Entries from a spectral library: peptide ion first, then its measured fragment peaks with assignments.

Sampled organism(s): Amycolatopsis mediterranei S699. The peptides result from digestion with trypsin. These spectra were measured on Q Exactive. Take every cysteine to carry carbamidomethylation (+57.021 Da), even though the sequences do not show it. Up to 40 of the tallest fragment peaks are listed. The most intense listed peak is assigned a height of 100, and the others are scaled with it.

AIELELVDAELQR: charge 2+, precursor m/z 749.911
<peaks>
{120.081, 30}
{129.101, 18}
{157.133, 96} <a(2)>
{175.119, 24} <y(1)>
{178.008, 19}
{178.053, 66}
{185.128, 81} <b(2)>
{314.171, 86} <b(3)>
{330.046, 19}
{616.335, 61} <y(5)>
{731.365, 100} <y(6)>
{830.429, 83} <y(7)>
{943.515, 96} <y(8)>
{1072.557, 98} <y(9)>
{1073.543, 24}
</peaks>
How sure: firm, 99%

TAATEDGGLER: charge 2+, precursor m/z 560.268
<peaks>
{84.045, 4} <immonium E-H2O>
{84.081, 4}
{86.097, 10} <immonium L/I>
{101.071, 7}
{110.071, 4}
{115.123, 3}
{119.082, 3}
{120.080, 3}
{127.086, 3}
{129.102, 7}
{145.097, 81} <a(2)>
{155.081, 3} <b(2)-H2O>
{173.092, 100} <b(2)>
{175.119, 19} <y(1)>
{197.128, 3}
{199.108, 3}
{203.103, 3} <int(TE-CO)>
{209.030, 9}
{226.118, 4} <b(3)-H2O>
{230.113, 4}
{231.097, 7} <int(TE)>
{244.129, 23} <b(3)>
{267.107, 4}
{284.123, 3}
{304.162, 4} <y(2)>
{345.179, 3} <b(4)>
{465.218, 9} <y(9)-H2O^2>
{502.269, 3}
{531.288, 42} <y(5)>
{551.262, 3} <precursor-H2O^2>
{646.315, 49} <y(6)>
{705.343, 4}
{757.340, 7} <y(7)-H2O>
{775.360, 41} <y(7)>
{776.353, 10}
{876.403, 52} <y(8)>
{886.386, 3}
{891.443, 13}
{929.427, 8} <y(9)-H2O>
{947.442, 60} <y(9)>
</peaks>
How sure: firm, 99%

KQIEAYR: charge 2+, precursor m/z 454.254
<peaks>
{70.066, 16}
{74.060, 11}
{84.045, 8} <immonium E-H2O>
{84.076, 4}
{84.081, 100} <immonium K-NH3>
{86.097, 12} <immonium L/I>
{101.071, 4} <immonium Q>
{101.108, 4} <a(1)>
{104.053, 21}
{110.071, 18}
{120.081, 20}
{129.102, 67}
{130.086, 4}
{136.076, 10} <immonium Y>
{141.066, 16}
{147.112, 5}
{154.086, 11}
{172.097, 5}
{175.119, 28} <y(1)>
{178.053, 4}
{197.128, 20}
{201.632, 15}
{205.097, 4}
{208.951, 14}
{208.973, 4}
{222.124, 4}
{235.107, 3}
{239.151, 4} <b(2)-H2O>
{240.133, 9} <b(2)-NH3>
{288.193, 9}
{323.667, 21}
{373.218, 30}
{409.219, 13} <y(3)>
{436.736, 4}
{538.260, 14} <y(4)>
{651.347, 42} <y(5)>
{761.385, 4} <y(6)-H2O>
{762.377, 10} <y(6)-NH3>
{779.403, 27} <y(6)>
{780.397, 15}
</peaks>
How sure: firm, 99%

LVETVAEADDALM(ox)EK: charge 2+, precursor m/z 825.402
<peaks>
{178.053, 12}
{185.164, 99} <a(2)>
{213.159, 71} <b(2)>
{303.651, 16}
{312.155, 13} <int(VET-H2O)>
{330.165, 11} <int(VET)>
{423.189, 16} <y(3)>
{425.240, 53} <b(4)-H2O>
{443.246, 31} <b(4)>
{524.311, 13} <b(5)-H2O>
{607.311, 13} <y(5)>
{722.343, 17} <y(6)>
{837.365, 16} <y(7)>
{844.397, 12}
{908.403, 15} <y(8)>
{1037.440, 41} <y(9)>
{1044.486, 41} <y(10)-CH4SO>
{1108.476, 100} <y(10)>
{1308.594, 12} <y(12)>
{1437.641, 17} <y(13)>
</peaks>
How sure: firm, 99%

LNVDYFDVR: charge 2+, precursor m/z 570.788
<peaks>
{86.097, 100} <immonium L/I>
{129.102, 2}
{136.076, 11} <immonium Y>
{141.102, 4}
{158.092, 4} <y(1)-NH3>
{169.097, 2}
{173.129, 2}
{175.119, 15} <y(1)>
{183.113, 24}
{186.123, 13} <int(NV-CO)>
{187.108, 2} <int(VD-CO)>
{200.139, 12} <a(2)>
{211.107, 22} <b(2)-NH3>
{214.119, 6} <int(NV)>
{215.102, 4} <int(VD)>
{228.134, 77} <b(2)>
{251.102, 2} <int(DY-CO)>
{257.160, 4} <y(2)-NH3>
{274.187, 98} <y(2)>
{279.097, 2} <int(DY)>
{282.181, 18}
{308.199, 2}
{327.204, 2} <b(3)>
{353.218, 2}
{372.187, 2} <y(3)-NH3>
{389.214, 6} <y(3)>
{425.204, 5} <b(4)-NH3>
{426.165, 2} <int(DYF)>
{470.328, 2}
{536.282, 13} <y(4)>
{661.350, 2}
{699.346, 50} <y(5)>
{774.422, 2}
{814.371, 50} <y(6)>
{913.240, 2}
{913.440, 38} <y(7)>
{923.411, 2}
{1010.456, 4} <y(8)-NH3>
{1027.486, 13} <y(8)>
{1038.467, 3}
</peaks>
How sure: firm, 99%